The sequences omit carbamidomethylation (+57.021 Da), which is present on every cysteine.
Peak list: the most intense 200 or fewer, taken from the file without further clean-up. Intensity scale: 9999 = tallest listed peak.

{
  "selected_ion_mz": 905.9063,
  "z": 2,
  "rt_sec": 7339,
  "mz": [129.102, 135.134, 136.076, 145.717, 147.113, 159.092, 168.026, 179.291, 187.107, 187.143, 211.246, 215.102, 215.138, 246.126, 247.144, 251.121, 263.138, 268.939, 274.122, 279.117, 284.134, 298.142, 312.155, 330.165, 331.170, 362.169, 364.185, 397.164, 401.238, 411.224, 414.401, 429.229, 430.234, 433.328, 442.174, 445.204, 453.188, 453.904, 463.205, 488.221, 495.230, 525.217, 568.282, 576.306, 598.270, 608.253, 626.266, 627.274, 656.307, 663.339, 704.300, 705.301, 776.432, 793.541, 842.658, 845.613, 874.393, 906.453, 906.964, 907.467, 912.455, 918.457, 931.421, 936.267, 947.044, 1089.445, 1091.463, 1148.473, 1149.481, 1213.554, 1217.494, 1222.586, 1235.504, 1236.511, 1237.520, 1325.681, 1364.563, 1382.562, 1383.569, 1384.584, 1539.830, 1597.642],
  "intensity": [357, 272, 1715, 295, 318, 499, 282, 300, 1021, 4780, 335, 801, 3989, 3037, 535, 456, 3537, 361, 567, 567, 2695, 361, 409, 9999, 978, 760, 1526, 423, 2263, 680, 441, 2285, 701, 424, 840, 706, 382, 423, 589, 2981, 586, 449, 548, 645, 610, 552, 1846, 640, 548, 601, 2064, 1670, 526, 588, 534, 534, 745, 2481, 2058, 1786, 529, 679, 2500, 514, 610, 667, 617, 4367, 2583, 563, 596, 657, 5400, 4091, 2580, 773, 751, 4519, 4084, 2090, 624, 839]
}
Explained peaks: 284.134 y2 | 488.221 y4 | 704.300 y6 | 874.393 y8 | 931.421 y9 | 1091.463 y10 | 1148.473 y11 | 1235.504 y12 | 1382.562 y13 | 215.138 b2 | 330.165 b3 | 429.229 b4 | 576.306 b5 | 663.339 b6 | 1217.494 y12-H2O | 1364.563 y13-H2O | 312.155 b3-H2O | 411.224 b4-H2O | 187.143 a2 | 401.238 a4 | 187.107 internal-DV-CO | 215.102 internal-DV | 247.144 internal-VF | 362.169 internal-DVF | 331.170 b3 13C | 430.234 b4 13C | 705.301 y6 13C | 1149.481 y11 13C | 1236.511 y12 13C | 1237.520 y12 13C2 | 1383.569 y13 13C | 1384.584 y13 13C2
Possible sequences:
1. TLDVFSGCGGLSEGFHQ (prob. 0.99)
PTMs: only the fixed ones | Formula: C78H115N21O27S | Calculated monoisotopic mass: 1809.7992 Da | Precursor mass error: -0.6 ppm | Matched intensity: 65% | Protein match: DNA (cytosine-5)-methyltransferase 1 (DNMT1, P26358) | Protein positions: 1141-1157 | Protein's organism: Homo sapiens | Neutral mass: 1809.798 Da | Order not fixed by the main ion series: T1-L2, G10-L11, S12-E13, G14-F15, H16-Q17

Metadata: Source species: Homo sapiens. The peptide ions were fragmented by HCD.